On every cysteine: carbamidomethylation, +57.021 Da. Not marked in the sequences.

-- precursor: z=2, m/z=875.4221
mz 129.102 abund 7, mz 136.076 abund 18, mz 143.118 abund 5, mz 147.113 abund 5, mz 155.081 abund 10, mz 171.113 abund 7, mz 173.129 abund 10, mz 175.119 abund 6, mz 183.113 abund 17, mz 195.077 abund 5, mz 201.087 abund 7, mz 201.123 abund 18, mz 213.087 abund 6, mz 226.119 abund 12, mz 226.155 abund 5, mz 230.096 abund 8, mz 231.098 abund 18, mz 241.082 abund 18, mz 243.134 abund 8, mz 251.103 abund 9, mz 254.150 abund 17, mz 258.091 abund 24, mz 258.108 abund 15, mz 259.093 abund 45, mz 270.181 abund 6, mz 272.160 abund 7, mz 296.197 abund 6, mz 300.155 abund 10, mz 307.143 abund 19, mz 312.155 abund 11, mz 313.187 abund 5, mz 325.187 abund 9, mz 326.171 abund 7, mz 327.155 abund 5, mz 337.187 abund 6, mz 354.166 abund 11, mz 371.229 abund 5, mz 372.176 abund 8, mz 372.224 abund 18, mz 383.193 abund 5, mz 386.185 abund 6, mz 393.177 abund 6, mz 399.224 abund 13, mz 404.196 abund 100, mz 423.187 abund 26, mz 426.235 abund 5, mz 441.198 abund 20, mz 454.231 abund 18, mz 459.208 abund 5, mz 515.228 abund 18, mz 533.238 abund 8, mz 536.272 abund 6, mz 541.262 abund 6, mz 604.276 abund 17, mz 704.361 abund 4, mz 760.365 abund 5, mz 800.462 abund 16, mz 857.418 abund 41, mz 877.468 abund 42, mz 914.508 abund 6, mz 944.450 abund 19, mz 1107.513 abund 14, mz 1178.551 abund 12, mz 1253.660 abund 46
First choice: EELSLAYSPGVAEPCK
Probability: 99%
Mods: only the fixed ones
Elemental formula: C76H120N18O27S
Monoisotopic mass: 1748.8291 Da
Error: +0.3 ppm
Explained intensity: 67%
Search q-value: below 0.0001
Measured neutral mass: 1748.830 Da
Peak identities:
mz 129.102 abund 7 "y1-H2O+", mz 136.076 abund 18 "imm(Y)", mz 143.118 abund 5 "internal-VA-CO", mz 147.113 abund 5 "y1+", mz 155.081 abund 10 "internal-PG", mz 171.113 abund 7 "internal-VA", mz 173.129 abund 10 "internal-LS-CO", mz 175.119 abund 6 "?", mz 183.113 abund 17 "internal-LS-H2O", mz 195.077 abund 5 "?", mz 201.087 abund 7 "internal-AE", mz 201.123 abund 18 "internal-LS", mz 213.087 abund 6 "?", mz 226.119 abund 12 "?", mz 226.155 abund 5 "?", mz 230.096 abund 8 "internal-PC-CO", mz 231.098 abund 18 "a2+", mz 241.082 abund 18 "b2-H2O+", mz 243.134 abund 8 "internal-EL", mz 251.103 abund 9 "internal-YS", mz 254.150 abund 17 "internal-PGV", mz 258.091 abund 24 "internal-PC", mz 258.108 abund 15 "?", mz 259.093 abund 45 "b2+", mz 270.181 abund 6 "?", mz 272.160 abund 7 "internal-SLA", mz 296.197 abund 6 "?", mz 300.155 abund 10 "internal-VAE", mz 307.143 abund 19 "y2+", mz 312.155 abund 11 "?", mz 313.187 abund 5 "?", mz 325.187 abund 9 "internal-PGVA", mz 326.171 abund 7 "?", mz 327.155 abund 5 "?", mz 337.187 abund 6 "?", mz 354.166 abund 11 "b3-H2O+", mz 371.229 abund 5 "?", mz 372.176 abund 8 "b3+", mz 372.224 abund 18 "?", mz 383.193 abund 5 "?", mz 386.185 abund 6 "y3-H2O+", mz 393.177 abund 6 "?", mz 399.224 abund 13 "?", mz 404.196 abund 100 "y3+", mz 423.187 abund 26 "?", mz 426.235 abund 5 "?", mz 441.198 abund 20 "b4-H2O+", mz 454.231 abund 18 "internal-PGVAE", mz 459.208 abund 5 "b4+", mz 515.228 abund 18 "y4-H2O+", mz 533.238 abund 8 "y4+", mz 536.272 abund 6 "?", mz 541.262 abund 6 "?", mz 604.276 abund 17 "y5+", mz 704.361 abund 4 "?", mz 760.365 abund 5 "y7+", mz 800.462 abund 16 "?", mz 857.418 abund 41 "y8+", mz 877.468 abund 42 "?", mz 914.508 abund 6 "?", mz 944.450 abund 19 "y9+", mz 1107.513 abund 14 "y10+", mz 1178.551 abund 12 "y11+", mz 1253.660 abund 46 "?"
Probable co-eluting peptide: VGIEVPNQNPTTVNLR [z=2] - y1+ 175.119, b3+ 270.181, b4+ 399.224, y7+ 800.462, y8+ 914.508, y11+ 1253.660

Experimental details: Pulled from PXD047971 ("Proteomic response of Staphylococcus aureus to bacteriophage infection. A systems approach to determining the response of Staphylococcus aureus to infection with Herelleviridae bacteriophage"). Organism of origin: Staphylococcus aureus. Experimental condition: strain: SA191REV (sequence type 239); material: cells; medium: LB. Protease used: trypsin. Acquisition instrument: Q Exactive HF.